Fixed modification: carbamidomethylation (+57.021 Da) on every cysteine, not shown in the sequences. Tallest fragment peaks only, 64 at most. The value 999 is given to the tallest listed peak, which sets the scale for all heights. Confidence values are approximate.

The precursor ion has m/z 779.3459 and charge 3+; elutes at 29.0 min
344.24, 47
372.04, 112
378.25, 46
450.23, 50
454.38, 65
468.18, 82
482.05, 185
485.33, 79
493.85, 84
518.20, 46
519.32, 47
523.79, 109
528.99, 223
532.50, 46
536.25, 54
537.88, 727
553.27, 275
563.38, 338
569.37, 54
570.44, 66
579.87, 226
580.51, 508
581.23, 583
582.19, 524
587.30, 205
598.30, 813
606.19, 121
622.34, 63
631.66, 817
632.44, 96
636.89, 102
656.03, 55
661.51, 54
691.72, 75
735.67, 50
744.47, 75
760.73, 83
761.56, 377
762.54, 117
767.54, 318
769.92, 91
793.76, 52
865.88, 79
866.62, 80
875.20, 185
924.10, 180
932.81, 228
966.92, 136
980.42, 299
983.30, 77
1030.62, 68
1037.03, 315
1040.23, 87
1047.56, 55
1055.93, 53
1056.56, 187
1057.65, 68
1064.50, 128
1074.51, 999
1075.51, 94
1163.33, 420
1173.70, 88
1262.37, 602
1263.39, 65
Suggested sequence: ICCGDPMTEVVPNTTDAAQEK (prob. 0.90)
PTMs: only the fixed ones
Formula: C94H154N26O37S3
Monoisotopic mass: 2335.0130 Da
Precursor error: +1.2 ppm
Explained intensity: 36%
Backbone bonds with an ion: 5 of 20
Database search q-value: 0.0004
Observed mass: 2335.016 Da
Cleavage: one end was not made by the enzyme
Residues the ladder does not order: I1-D5, P6-E9, P12-A18, Q19-K21
Explained peaks: 537.88 y10^2+, 587.30 y11^2+, 606.19 b5, 631.66 b11^2+, 636.89 y12^2+, 865.88 y16^2+, 966.92 b18^2+, 1064.50 b9, 1074.51 y10, 1075.51 y10 iso1, 1163.33 b10, 1173.70 y11, 1262.37 b11, 1263.39 b11 iso1

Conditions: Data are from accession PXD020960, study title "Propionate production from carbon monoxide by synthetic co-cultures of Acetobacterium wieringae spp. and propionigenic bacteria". The study covers Acetobacterium wieringae and Anaerotignum neopropionicum DSM 3847. Cell pellets lysed in SDS buffer with sonication; 60 µg protein run shortly on SDS-PAGE, lane cut into four slices, reduced, alkylated, in-gel trypsin digested, C18 cleanup; nanoLC C18 reversed phase, LTQ-Orbitrap XL positive mode, data-dependent CID MS/MS, label-free quantitation. The sample: strain: Acetobacterium wieringae strain JM + Anaerotignum neopropionicum DSM 3847; material: cell pellet; treatment: carbon monoxide with 20 mM acetate; medium: basal medium with 1 mM formate, 0.1 g/L yeast extract, 20 mM acetate, CO/N2/CO2 (50:30:20) headspace; time: day 15; extract: SDS lysate, in-gel trypsin digest; fraction: gel slice 3. Protease: trypsin. These are CID spectra. Low-resolution MS/MS; allow 0.5 m/z on fragment masses.